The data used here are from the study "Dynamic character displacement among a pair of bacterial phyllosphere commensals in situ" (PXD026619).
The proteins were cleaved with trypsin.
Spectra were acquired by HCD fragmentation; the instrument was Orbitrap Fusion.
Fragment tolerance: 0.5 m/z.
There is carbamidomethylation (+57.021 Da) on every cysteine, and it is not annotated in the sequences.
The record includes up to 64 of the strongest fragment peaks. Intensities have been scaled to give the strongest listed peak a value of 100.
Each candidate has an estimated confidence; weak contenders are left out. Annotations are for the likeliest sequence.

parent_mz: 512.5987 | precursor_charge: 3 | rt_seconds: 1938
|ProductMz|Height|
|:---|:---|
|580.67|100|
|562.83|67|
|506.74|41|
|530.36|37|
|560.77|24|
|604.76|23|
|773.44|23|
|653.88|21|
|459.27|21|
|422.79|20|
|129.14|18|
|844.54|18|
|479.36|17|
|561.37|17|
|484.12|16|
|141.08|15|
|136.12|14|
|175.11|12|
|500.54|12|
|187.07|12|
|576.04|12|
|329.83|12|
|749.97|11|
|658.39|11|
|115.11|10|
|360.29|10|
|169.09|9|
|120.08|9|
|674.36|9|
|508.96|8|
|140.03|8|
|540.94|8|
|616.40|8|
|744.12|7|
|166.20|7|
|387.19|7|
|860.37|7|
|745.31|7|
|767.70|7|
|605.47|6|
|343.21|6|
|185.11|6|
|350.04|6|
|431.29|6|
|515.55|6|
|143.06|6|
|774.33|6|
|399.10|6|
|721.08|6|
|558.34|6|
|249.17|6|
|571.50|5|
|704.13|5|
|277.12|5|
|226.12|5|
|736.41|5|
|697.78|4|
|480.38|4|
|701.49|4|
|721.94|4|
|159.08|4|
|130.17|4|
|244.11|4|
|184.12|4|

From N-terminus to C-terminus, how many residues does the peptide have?
14 residues in total.

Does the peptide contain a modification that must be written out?
Modifications to report: none.

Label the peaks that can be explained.
y1+ +R (175.11), y3+ +NA (360.29), y4+ +V (459.27), y5+ +A (530.36), y6+ +K (658.39), y6++ (329.83), y7+ +D (773.44), y7++ (387.19), y8+ +A (844.54), y8++ (422.79), y9++ +L (479.36), y10++ +Y (560.77), y12++ +GE (653.88), y3-NH3+ (343.21), b6-H2O+ (674.36), b8-H2O+ (860.37), prec-H2O+++ (506.74), Y immonium (136.12), y7+ isotope (774.33)

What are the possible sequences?
QTGEYLADKAVNAR (near certain)